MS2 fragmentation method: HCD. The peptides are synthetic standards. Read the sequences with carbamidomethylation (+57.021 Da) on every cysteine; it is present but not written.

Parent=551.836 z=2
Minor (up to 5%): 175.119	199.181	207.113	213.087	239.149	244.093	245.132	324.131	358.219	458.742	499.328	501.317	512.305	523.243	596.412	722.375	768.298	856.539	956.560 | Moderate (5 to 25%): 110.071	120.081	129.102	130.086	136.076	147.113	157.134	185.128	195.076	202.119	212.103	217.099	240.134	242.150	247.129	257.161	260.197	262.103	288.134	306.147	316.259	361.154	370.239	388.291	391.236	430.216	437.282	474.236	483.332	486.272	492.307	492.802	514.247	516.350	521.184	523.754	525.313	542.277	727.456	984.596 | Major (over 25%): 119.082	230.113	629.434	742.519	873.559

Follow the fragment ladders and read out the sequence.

Precursor neutral mass is 1101.657 Da (m/z 551.836, charge state 2+).

y ladder, starting at 19.018 for water plus a proton, read from the C-terminus:
y1 147.113: +128.095 = K
y2 260.197: +113.084 = L/I
y3 388.291: +128.094 = K
y4 516.350: +128.059 = Q
y5 629.434: +113.084 = L/I
y6 742.519: +113.085 = L/I
y7 873.559: +131.040 = M
Difference between MH+ and the last y ion: 229.11 = a gap consistent with Q + T

b series, read from the N-terminus, starting from a proton (1.007):
b2 230.113: +229.106 = a gap consistent with Q + T
b3 361.154: +131.041 = M
b4 474.236: +113.082 = L/I
b? 956.560: +482.324 = an unassigned stretch
(MH+ - H2O) less the final b ion: 128.09 = K

So far the sequence reads <gap 229.106>MLLQKLK, with masses in place of the unread parts. Any L could be I.

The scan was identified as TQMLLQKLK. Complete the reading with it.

TQ weighs 229.106, for the gap of 229.106.
Peptide mass: 1101.658 Da (calculated).

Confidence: 0.99
Assignments: b2 at 230.113; y7 at 873.559; y6 at 742.519; y5 at 629.434; y1 at 147.113; y1-H2O at 129.102; b3 at 361.154; y8-NH3++ at 492.802; y2 at 260.197; y4 at 516.350; y3 at 388.291; y1-NH3 at 130.086; int(LQ) at 242.150; y7++ at 437.282; int(LLQK) at 483.332; b2-H2O at 212.103; b4 at 474.236; a2 at 202.119; int(QMLL) at 486.272; y8-NH3 at 984.596; int(QK) at 257.161; b8 at 956.560; y4-NH3 at 499.328; y8++ at 501.317; int(ML) at 245.132; b2-NH3 at 213.087; int(MLL) at 358.219; y7-NH3 at 856.539